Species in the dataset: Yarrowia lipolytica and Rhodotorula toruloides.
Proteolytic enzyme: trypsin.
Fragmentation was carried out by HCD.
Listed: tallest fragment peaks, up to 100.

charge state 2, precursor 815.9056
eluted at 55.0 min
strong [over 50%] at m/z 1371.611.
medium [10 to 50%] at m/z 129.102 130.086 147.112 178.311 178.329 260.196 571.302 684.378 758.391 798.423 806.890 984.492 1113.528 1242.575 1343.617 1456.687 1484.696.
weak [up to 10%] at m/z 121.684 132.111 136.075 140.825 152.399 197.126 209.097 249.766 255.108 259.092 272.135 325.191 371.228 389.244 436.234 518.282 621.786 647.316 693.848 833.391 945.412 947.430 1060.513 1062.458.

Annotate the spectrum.
y1 +K 147.112 | y2 +I 260.196 | y3 +E 389.244 | y4 +E 518.282 | y5 +E 647.316 | y7 +GE 833.391 | y8 +N 947.430 | y9 +L 1060.513 | y12^2 +RLW 758.391 | b2 +DR 272.135 | b4 +LW 571.302 | b5 +L 684.378 | b6 +N 798.423 | b8 +GE 984.492 | b9 +E 1113.528 | b10 +E 1242.575 | b10^2 621.786 | b11 +E 1371.611 | b12 +I 1484.696 | y1-18 129.102 | y1-17 130.086 | y3-18 371.228 | b2-17 255.108 | a11 1343.617 | p-18^2 806.890 | internal EE 259.092

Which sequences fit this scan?
* DRLWLNGEEEEIK (confidence 99%)

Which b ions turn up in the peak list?
b2, b4, b5, b6, b8, b9, b10, b11 and b12.

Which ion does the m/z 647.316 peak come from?
It is y5 at m/z 647.316: the last 5 residues (EEEIK), charge 1+.

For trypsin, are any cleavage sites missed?
1: after R2.

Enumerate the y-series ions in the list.
y1, y2, y3, y4, y5, y7, y8, y9 and y12.